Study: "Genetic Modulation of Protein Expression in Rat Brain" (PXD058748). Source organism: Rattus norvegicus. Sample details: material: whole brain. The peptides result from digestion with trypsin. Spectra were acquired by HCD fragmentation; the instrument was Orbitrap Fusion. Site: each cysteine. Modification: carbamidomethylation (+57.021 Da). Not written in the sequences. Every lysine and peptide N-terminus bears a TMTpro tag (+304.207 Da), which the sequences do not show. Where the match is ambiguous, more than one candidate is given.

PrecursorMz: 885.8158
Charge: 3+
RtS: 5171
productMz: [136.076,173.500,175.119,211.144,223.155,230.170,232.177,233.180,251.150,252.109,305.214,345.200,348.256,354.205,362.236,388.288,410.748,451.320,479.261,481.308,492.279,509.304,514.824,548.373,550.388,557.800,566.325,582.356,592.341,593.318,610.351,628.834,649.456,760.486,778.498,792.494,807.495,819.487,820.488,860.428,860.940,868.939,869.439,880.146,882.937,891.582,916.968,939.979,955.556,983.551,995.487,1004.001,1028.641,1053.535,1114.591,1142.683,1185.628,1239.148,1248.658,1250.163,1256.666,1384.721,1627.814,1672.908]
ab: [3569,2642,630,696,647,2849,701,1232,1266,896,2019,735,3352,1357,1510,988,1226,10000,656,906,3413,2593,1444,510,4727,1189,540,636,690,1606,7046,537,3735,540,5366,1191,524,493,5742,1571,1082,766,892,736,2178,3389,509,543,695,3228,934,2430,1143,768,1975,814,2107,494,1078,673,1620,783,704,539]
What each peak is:
y1 +K: 451.32
y2 +V: 550.39
y3 +V: 649.46
y4 +E: 778.50
y5 +L: 891.58
y6 +H: 1028.64
y6^2: 514.82
y7 +N: 1142.68
y12: 1672.91
b1 +G: 362.24
b2 +F: 509.30
b3 +T: 610.35
b5 +PL: 820.49
b6 +Y: 983.55
b7 +M: 1114.59
b8 +A: 1185.63
b9 +A: 1256.67
b10 +Q: 1384.72
b12 +EN: 1627.81
b13^2 +H: 882.94
b15^2 +LE: 1004.00
b16^2 +V: 1053.54
y4-H2O: 760.49
b3-H2O: 592.34
b15-NH3^2: 995.49
a2: 481.31
a3: 582.36
a5: 792.49
a6: 955.56
precursor-NH3^3: 880.15
internal PL: 211.14
internal HL-CO: 223.16
internal HL: 251.15
internal NH: 252.11
internal HLEV: 479.26
immonium Y: 136.08
tag ion: 305.21
Match: GFTPLYMAAQENHLEVVK (confidence 0.99)
Formula: C109[13C]14H193N25[15N]4O33S | Precursor error: -5.0 ppm | Backbone bonds with an ion: 16 of 17 | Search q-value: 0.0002 | Organism: Rattus norvegicus | Observed mass: 2654.426 Da